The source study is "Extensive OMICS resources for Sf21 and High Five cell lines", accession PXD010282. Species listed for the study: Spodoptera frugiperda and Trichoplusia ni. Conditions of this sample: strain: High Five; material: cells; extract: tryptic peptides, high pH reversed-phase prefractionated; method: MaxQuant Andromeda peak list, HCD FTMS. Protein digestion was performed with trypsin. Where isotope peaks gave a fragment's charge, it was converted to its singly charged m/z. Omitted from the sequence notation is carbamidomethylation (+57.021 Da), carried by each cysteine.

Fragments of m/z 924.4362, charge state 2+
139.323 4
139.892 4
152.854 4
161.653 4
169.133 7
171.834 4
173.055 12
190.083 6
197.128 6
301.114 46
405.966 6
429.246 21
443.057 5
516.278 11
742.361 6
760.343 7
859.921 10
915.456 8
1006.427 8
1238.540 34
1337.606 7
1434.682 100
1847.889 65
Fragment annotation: internal-PV-CO 169.133; b2 173.055; internal-PV 197.128; b3 301.114; y4 429.246; y5 516.278; y7 760.343; y11 1238.540; y12 1337.606; y13 1434.682
Call: GDQLPVSDLYEDSPANK (99%)
Error: -0.3 ppm
Matched intensity: 65%
Bond coverage: 8 of 16
Protein: Peroxiredoxin-5 (LOC113497711, A0A7E5VYL1)
Species: Trichoplusia ni
Neutral mass: 1846.858 Da
Residues the ladder does not order: G1-D2, S7-Y10, E11-D12, P14-K17